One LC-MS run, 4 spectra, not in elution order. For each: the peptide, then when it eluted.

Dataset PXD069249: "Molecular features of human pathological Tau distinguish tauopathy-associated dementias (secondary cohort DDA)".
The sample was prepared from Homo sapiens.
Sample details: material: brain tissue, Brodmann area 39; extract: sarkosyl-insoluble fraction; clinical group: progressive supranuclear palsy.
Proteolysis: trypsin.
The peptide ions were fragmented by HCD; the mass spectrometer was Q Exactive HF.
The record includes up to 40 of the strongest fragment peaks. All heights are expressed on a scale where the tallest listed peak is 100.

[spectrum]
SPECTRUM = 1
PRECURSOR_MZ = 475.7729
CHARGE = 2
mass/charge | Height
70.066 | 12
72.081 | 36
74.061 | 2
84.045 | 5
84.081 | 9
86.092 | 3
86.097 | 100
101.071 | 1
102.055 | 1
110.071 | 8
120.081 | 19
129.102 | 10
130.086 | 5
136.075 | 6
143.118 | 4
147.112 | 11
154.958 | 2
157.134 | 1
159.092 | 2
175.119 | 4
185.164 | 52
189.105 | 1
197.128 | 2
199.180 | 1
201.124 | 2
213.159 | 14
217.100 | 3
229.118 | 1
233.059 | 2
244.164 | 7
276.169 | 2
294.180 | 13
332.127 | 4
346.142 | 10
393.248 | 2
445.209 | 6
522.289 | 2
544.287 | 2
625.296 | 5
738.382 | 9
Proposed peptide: LVLCEVFK
ID confidence: secure
Competing matches: none close
Peak assignments:
72.081  immonium V
84.045  immonium E-H2O
84.081  immonium K-NH3
86.097  immonium L/I
102.055  immonium E
120.081  immonium F
129.102  y1-H2O
130.086  y1-NH3
147.112  y1
185.164  a2
189.105  internal-LC-CO
201.124  internal-EV-CO
213.159  b2
217.100  internal-LC
229.118  internal-EV
233.059  internal-CE
276.169  y2-H2O
294.180  y2
332.127  internal-CEV
346.142  internal-LCE
393.248  y3
445.209  internal-VLCE
522.289  y4
625.296  y5
738.382  y6
RT: 98.2 min

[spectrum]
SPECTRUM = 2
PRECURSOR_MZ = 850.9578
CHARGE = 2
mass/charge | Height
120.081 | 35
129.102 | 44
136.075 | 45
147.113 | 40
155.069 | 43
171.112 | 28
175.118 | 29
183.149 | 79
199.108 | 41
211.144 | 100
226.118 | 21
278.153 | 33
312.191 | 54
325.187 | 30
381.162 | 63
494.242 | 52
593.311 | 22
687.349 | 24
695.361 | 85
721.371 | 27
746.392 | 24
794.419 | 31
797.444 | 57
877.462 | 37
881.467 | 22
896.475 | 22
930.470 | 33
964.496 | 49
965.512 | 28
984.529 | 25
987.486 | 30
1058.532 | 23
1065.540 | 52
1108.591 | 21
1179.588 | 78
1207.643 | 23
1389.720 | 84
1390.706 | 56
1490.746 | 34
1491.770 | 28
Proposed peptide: IPTPLNTSGVQVICMK
ID confidence: secure
Competing matches: none close
Peak assignments:
129.102  y1-H2O
147.113  y1
171.112  internal-PT-CO
183.149  a2
199.108  internal-PT
211.144  b2
278.153  y2
312.191  b3
325.187  internal-PLN
381.162  y3
494.242  y4
593.311  y5
695.361  y13^2
721.371  y6
794.419  y15^2
877.462  y8
881.467  b9
964.496  y9
1065.540  y10
1108.591  b11
1179.588  y11
1389.720  y13
1490.746  y14
RT: 100.1 min

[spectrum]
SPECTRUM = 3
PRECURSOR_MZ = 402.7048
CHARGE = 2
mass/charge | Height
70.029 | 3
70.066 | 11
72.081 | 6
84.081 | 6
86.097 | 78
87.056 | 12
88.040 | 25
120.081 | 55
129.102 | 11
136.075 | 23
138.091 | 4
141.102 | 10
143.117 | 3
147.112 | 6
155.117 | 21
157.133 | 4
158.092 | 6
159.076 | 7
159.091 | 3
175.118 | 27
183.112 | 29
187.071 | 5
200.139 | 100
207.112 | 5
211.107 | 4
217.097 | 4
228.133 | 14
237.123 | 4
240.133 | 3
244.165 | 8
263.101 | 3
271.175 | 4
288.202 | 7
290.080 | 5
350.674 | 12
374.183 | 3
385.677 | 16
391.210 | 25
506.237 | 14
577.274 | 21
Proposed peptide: NLADCLR
ID confidence: secure
Competing matches: none close
Peak assignments:
86.097  immonium L/I
87.056  a1
88.040  immonium D
158.092  y1-NH3
159.076  internal-AD-CO
175.118  y1
187.071  internal-AD
200.139  a2
211.107  b2-NH3
228.133  b2
271.175  a3
288.202  y2
290.080  internal-ADC
374.183  y3-NH3
391.210  y3
506.237  y4
577.274  y5
RT: 48.7 min

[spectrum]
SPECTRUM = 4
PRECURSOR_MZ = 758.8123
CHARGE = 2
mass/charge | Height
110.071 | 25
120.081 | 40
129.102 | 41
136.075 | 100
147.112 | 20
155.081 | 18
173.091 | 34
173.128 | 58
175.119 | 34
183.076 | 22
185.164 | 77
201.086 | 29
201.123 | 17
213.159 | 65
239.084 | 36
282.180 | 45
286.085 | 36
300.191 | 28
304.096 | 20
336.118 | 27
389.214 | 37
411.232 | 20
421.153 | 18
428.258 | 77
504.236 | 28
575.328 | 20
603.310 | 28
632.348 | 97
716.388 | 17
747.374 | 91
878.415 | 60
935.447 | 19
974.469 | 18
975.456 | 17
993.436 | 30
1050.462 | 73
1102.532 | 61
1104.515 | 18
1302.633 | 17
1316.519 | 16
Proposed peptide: EACYGDMDGFPGVR
ID confidence: secure
Competing matches: none close
Peak assignments:
120.081  immonium F
136.075  immonium Y
155.081  internal-PG
173.091  a2
175.119  y1
183.076  b2-H2O
201.086  b2
286.085  b3-H2O
304.096  b3
336.118  internal-YGD
411.232  y4-NH3
428.258  y4
575.328  y5
632.348  y6
747.374  y7
878.415  y8
993.436  y9
1050.462  y10
1316.519  y12
RT: 75.1 min